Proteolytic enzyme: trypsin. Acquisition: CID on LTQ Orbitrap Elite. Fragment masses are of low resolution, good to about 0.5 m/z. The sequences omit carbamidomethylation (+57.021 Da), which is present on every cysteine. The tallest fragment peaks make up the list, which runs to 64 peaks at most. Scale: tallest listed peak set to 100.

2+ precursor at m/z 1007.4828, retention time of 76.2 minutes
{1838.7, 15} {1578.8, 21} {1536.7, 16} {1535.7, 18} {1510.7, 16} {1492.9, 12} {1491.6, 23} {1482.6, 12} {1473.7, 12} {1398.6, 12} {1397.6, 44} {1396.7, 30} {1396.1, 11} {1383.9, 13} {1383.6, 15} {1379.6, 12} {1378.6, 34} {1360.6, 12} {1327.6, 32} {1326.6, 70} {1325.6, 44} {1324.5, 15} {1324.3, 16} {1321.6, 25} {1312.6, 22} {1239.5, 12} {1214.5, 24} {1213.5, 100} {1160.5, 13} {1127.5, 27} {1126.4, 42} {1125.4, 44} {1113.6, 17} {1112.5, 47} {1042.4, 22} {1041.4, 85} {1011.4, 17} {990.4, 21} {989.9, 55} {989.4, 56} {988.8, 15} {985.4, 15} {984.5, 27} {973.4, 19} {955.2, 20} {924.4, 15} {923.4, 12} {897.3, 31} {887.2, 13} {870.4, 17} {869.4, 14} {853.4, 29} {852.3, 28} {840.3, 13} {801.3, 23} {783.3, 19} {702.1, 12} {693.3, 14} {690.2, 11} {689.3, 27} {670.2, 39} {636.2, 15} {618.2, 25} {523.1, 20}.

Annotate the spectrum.
* 523.1 = y5
* 636.2 = y6 +I
* 693.3 = y7 +G
* 840.3 = y8 +F
* 897.3 = y9 +G
* 984.5 = y10 +S
* 1041.4 = y11 +G
* 1112.5 = y12 +A
* 1213.5 = y13 +T
* 1312.6 = y14 +V
* 1383.6 = y15 +A
* 702.1 = b7
* 801.3 = b8 +V
* 973.4 = b10 +TA
* 1321.6 = b14
* 1378.6 = b15 +G
* 1491.6 = b16 +I
* 1578.8 = b17 +S
* 618.2 = y6-H2O
* 783.3 = b8-H2O
* 955.2 = b10-H2O
* 1360.6 = b15-H2O
* 1473.7 = b16-H2O
* 985.4 = y10 13C
* 1042.4 = y11 13C
* 1113.6 = y12 13C
* 1214.5 = y13 13C
* 1379.6 = b15 13C

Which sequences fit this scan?
DEGELSAVTAGSGFGISTTSK
Confidence: 99%